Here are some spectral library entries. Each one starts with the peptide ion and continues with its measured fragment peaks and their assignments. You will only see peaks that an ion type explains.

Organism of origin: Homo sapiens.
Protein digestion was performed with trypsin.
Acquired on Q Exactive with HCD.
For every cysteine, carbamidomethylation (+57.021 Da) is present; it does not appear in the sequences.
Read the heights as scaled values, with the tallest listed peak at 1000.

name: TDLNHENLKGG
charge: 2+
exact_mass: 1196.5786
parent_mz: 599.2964
mz: [110.071, 189.087, 217.082, 228.134, 242.186, 252.108, 261.155, 434.716, 482.746, 491.256, 494.235, 548.771, 552.774, 553.272, 590.785, 617.322, 710.305, 754.384, 796.355, 807.329, 824.351, 868.425, 909.441, 919.421, 920.410, 937.434]
int: [312, 252, 502, 78, 153, 146, 481, 76, 150, 256, 175, 73, 74, 206, 202, 80, 357, 334, 83, 130, 859, 191, 301, 79, 207, 1000]
annotation: ["H immonium", "a2", "b2", "int(LN)", "int(LK)", "int(NH)", "y3", "y8^2", "y9-NH3^2", "y9^2", "int(LNHE)", "y10^2", "b10-H2O^2", "b10-NH3^2", "p-NH3^2", "y6", "b6", "y7", "a7", "b7-NH3", "b7", "y8", "a8", "b8-H2O", "b8-NH3", "b8"]
Probability: 99%

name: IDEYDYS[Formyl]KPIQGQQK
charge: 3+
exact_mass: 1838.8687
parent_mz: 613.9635
mz: [129.102, 136.075, 147.112, 201.123, 229.118, 358.160, 460.251, 523.165, 571.281, 588.308, 602.818, 660.331, 741.863, 797.380, 798.445, 806.385, 863.897, 926.538, 1041.568, 1204.630]
int: [955, 391, 142, 366, 547, 135, 228, 117, 127, 128, 190, 289, 252, 137, 1000, 226, 526, 127, 201, 120]
annotation: ["y1-H2O", "Y immonium", "y1", "a2", "b2", "b3", "y4", "int(DEYD)", "y5-NH3", "y5", "y10^2", "y11^2", "y12^2", "y13-H2O^2", "y7", "y13^2", "y14^2", "y8", "y9", "y10"]
Probability: 90%